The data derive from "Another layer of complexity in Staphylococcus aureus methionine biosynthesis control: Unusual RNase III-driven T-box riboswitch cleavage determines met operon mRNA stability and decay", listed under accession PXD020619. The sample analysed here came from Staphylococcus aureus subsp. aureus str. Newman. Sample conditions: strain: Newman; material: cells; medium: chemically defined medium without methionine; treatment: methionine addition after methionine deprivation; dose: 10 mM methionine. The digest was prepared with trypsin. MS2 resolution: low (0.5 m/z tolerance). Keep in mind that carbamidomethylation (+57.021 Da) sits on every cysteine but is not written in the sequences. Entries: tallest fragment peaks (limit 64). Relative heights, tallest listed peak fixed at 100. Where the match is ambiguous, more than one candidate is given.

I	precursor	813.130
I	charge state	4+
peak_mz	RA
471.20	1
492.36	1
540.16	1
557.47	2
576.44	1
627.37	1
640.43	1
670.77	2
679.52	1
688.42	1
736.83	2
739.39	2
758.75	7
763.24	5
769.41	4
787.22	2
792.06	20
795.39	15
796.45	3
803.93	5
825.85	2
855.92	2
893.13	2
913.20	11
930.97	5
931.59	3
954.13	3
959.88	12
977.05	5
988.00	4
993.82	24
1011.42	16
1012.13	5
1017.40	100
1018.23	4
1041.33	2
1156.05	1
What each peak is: {"y13^2+": 792.06, "y14^2+": 855.92, "y15^2+": 913.20, "y16^2+": 977.05, "y23^3+": 930.97, "y24^3+": 959.88, "y25^3+": 993.82, "y26^3+": 1017.40, "b18^2+": 1012.13}
Candidate sequences: {"TVATSDNK(+8)DTQQQNQPEEDER(+10)QGLNGYR(+10)": "good"}
PTMs: a heavy SILAC label on K8, a heavy SILAC label on R21 and a heavy SILAC label on R28
Chemical formula: C111[13C]18H205N33[15N]10O54
Matched intensity: 66%
Protein's organism: Staphylococcus aureus
Observed mass: 3248.491 Da
Order not shown by the fragments: T1-V2, D6-Q12, P16-E18, D19-R28